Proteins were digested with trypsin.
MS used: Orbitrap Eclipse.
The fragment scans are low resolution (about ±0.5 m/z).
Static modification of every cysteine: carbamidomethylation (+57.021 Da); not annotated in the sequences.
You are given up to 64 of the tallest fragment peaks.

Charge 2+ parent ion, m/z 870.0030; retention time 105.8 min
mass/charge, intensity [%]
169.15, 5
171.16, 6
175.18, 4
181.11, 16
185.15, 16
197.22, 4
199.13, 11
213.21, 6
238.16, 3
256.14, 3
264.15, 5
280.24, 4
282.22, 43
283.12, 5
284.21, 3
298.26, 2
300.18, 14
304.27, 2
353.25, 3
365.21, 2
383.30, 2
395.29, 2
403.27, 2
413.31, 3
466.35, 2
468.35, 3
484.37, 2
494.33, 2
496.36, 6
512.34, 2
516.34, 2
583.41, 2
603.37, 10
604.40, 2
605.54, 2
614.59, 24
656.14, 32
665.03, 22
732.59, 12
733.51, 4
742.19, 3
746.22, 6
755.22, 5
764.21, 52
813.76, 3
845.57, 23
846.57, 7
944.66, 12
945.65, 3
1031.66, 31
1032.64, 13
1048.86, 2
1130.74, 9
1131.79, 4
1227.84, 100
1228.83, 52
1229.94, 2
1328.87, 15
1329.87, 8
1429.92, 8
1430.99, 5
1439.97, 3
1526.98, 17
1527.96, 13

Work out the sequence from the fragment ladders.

The 2+ precursor at m/z 870.0030 corresponds to a neutral mass of 1737.991 Da.

With water plus a proton (19.018) as the starting point, the y ladder from the C-terminus reads:
y1 175.18: +156.16 = R
y2 304.27: +129.09 = E
y3 403.27: +99.00 = V
y4 516.34: +113.07 = L/I
y5 603.37: +87.03 = S
y6 732.59: +129.22 = E
y7 845.57: +112.98 = L/I
y8 944.66: +99.09 = V
y9 1031.66: +87.00 = S
y10 1130.74: +99.08 = V
y11 1227.84: +97.10 = P
y12 1328.87: +101.03 = T
y13 1429.92: +101.05 = T
y14 1526.98: +97.06 = P
How far from the last y ion to MH+? 212.02 = perhaps D + P, or L/I + V (order unknown)

b-ion series, N-terminus onward, starting at 1.007 (a proton):
b2 213.21: +212.20 = perhaps D + P, or L/I + V (order unknown)
b(n) 512.34: +299.13 = perhaps L/I + W (order unknown)

Partial sequence: <gap 212.20>PTTPVSVLESLVER. L = Leu or Ile.

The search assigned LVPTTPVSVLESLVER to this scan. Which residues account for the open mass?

- LV: calculated 212.152, observed 212.20
The peptide's calculated mass is 1737.988 Da.

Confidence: near certain
Fragment matches: 175.18 (y1), 185.15 (a2), 213.21 (b2), 282.22 (a3), 304.27 (y2), 383.30 (a4), 403.27 (y3), 484.37 (a5), 494.33 (b5-H2O), 512.34 (b5), 516.34 (y4), 603.37 (y5), 604.40 (y5 iso1), 614.59 (y11++), 656.14 (y12-H2O++), 665.03 (y12++), 732.59 (y6), 733.51 (y6 iso1), 764.21 (y14++), 813.76 (y15++), 845.57 (y7), 846.57 (y7 iso1), 944.66 (y8), 945.65 (y8 iso1), 1031.66 (y9), 1032.64 (y9 iso1), 1130.74 (y10), 1131.79 (y10 iso1), 1227.84 (y11), 1228.83 (y11 iso1), 1328.87 (y12), 1329.87 (y12 iso1), 1429.92 (y13), 1430.99 (y13 iso1), 1526.98 (y14), 1527.96 (y14 iso1)